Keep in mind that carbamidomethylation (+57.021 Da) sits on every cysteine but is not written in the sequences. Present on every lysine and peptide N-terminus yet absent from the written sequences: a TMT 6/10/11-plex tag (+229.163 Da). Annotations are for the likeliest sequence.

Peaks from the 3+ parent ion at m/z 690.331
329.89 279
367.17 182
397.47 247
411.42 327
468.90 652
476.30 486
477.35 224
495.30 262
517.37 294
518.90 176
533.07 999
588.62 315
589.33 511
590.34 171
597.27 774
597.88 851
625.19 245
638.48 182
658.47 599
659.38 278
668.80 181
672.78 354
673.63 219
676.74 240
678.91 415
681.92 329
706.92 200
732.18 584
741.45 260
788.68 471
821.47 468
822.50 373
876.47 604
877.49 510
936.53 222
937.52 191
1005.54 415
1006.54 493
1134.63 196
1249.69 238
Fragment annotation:
  533.07 b6 2+
  597.27 b7 2+
  468.90 b5 2+
  876.47 y6
  658.47 b3
  589.33 y4
  476.30 y3
  821.47 b4
  1005.54 y7
  411.42 b4 2+
  329.89 b3 2+
  659.38 b3 isotope
  495.30 b2
  625.19 y9 2+
  936.53 b5
  367.17 b1
  590.34 y4 isotope
Sequence: HQYYN(deam)QEWTLWDR
Est. probability: 0.75
Could also be: HQ(deam)YYNQEWTLWDR (confidence 0.10); HQYYNQ(deam)EWTLWDR (confidence 0.05)
The doubt is over which residue is modified.
From protein: Ubiquitin-like modifier-activating enzyme 1 (UBA1, P22314)
Location: 945-957
Observed mass: 2067.971 Da

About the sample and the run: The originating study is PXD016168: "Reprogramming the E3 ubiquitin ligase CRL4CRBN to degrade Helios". The biological source of the sample is Homo sapiens. Conditions of this sample: run type: fraction series; strain: Jurkat; material: cells; health: T-cell acute lymphoblastic leukemia cell line; time: 4 hours; tmt channels: vehicle (DMSO) x3, ALV1 1 µM, ALV2 1 µM; fraction: 12. Proteins were proteolysed with trypsin. Acquisition details: instrument Orbitrap Fusion Lumos, fragmentation CID. Fragment tolerance: 0.5 m/z.